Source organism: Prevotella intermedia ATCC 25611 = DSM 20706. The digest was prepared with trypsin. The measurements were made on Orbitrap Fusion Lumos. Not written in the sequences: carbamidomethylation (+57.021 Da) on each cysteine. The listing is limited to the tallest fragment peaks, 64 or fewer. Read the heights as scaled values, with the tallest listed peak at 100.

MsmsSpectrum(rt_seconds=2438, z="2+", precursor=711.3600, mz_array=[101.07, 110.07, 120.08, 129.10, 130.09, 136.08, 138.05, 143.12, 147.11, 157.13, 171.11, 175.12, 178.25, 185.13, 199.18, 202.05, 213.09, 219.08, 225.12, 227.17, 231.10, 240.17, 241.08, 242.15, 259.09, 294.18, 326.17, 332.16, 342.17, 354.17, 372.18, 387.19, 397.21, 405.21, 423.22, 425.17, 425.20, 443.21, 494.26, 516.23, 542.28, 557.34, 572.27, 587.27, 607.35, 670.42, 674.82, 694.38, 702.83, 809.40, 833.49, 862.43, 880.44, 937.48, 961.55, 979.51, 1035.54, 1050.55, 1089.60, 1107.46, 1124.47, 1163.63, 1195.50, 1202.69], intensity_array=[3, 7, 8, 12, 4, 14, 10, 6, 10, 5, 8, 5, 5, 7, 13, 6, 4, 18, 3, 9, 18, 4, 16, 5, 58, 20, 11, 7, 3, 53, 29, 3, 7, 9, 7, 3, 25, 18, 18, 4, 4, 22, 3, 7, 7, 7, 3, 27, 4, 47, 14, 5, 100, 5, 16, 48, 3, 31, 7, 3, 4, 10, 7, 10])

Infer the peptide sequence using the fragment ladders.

The precursor ion (m/z 711.3600, charge 2+) has a neutral mass of 1420.705 Da.

y ions: C-terminus first, starting mass water plus a proton (19.018):
y1 147.11: +128.09 = K
y2 294.18: +147.07 = F
y3 423.22: +129.04 = E
y4 494.26: +71.04 = A
y5 607.35: +113.09 = L/I
y6 694.38: +87.03 = S
y7 809.40: +115.02 = a mass that would fit D
y8 880.44: +71.04 = A
y9 979.51: +99.07 = V
y10 1050.55: +71.04 = A
y11 1163.63: +113.08 = L/I
Mass difference, last y ion to MH+: 258.08 = a mass that would fit E + E

We read the b series from the N-terminus, starting from a proton (1.007):
b2 259.09: +258.08 = a mass that would fit E + E
b3 372.18: +113.09 = L/I
b4 443.21: +71.03 = A
b5 542.28: +99.07 = V

Together the steps give [gap 258.08]LAVA[gap 115.02]SLAEFK, with each open stretch written as its mass. Mass does not tell L from I, so L stands for either.

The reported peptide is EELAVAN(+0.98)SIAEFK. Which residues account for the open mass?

258.08 Da is EE, whose residues add up to 258.085.
115.02 Da is N(+0.98), whose residues add up to 115.027.
Calculated mass 1420.709 Da; observed 1420.705 Da.

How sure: 0.99
Assigned peaks:
* 147.11 = y1
* 294.18 = y2
* 423.22 = y3
* 494.26 = y4
* 607.35 = y5
* 694.38 = y6
* 809.40 = y7
* 880.44 = y8
* 979.51 = y9
* 1050.55 = y10
* 1163.63 = y11
* 259.09 = b2
* 372.18 = b3
* 443.21 = b4
* 542.28 = b5
* 129.10 = y1-H2O
* 130.09 = y1-NH3
* 405.21 = y3-H2O
* 862.43 = y8-H2O
* 241.08 = b2-H2O
* 354.17 = b3-H2O
* 425.20 = b4-H2O
* 231.10 = a2
* 143.12 = int. AV-CO
* 157.13 = int. LA-CO
* 171.11 = int. AV
* 185.13 = int. LA
* 242.15 = int. AVA
* 387.19 = int. AN(+0.98)SI
* 120.08 = immonium F